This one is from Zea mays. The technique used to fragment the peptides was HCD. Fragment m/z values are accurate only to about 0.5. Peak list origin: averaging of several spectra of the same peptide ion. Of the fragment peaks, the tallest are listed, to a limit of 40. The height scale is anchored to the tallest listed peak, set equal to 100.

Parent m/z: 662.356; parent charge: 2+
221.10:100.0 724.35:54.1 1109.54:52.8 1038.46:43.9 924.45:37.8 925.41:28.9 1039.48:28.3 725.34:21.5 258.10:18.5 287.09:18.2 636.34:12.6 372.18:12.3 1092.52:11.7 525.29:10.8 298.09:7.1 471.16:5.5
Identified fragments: 724.35 is y6 | 924.45 is y8 | 1038.46 is y9 | 1109.54 is y10 | 1092.52 is y10-NH3 | 258.10 is a3 | 372.18 is a4 | 725.34 is y6 isotope | 1039.48 is y9 isotope
ID: LTANLSSAFFPR - 0.90
Mods: none
Chemical formula: C61H94N16O17
Calculated monoisotopic mass: 1322.6983 Da
Share of listed intensity explained: 61%
Bonds covered: 4 of 11